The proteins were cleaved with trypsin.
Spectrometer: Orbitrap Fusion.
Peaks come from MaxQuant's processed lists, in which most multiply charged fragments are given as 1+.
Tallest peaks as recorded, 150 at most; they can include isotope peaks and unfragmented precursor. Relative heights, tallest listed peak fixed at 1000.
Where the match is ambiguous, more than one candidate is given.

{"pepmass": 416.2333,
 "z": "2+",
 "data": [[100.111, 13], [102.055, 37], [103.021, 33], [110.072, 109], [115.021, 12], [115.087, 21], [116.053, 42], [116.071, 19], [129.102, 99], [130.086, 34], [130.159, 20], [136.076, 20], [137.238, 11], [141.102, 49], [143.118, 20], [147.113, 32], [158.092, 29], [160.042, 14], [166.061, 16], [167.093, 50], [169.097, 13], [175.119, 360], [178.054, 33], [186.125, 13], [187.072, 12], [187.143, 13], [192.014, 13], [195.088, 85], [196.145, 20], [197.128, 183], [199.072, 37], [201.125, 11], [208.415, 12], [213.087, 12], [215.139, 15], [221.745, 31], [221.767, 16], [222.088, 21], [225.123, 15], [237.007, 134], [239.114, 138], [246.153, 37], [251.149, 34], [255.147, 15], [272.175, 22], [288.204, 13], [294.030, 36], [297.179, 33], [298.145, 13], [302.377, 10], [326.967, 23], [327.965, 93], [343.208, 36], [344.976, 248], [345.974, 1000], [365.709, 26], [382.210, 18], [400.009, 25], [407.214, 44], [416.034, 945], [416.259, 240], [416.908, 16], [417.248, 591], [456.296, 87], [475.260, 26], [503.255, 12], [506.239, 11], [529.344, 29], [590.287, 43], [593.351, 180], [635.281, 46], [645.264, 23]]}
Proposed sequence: THHLAPR (0.99)
Modified residues: none
Calculated mass: 830.4511 Da
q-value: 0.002
Peptide ends: one end was not made by the enzyme
Residues the ladder does not order: none
Ions assigned:
- imm. H, 110.072
- y1-17, 158.092
- y1, 175.119
- b2, 239.114
- y2-17, 255.147
- y2, 272.175
- y5^2, 297.179
- y3, 343.208
- y6^2, 365.709
- y4, 456.296
- y5, 593.351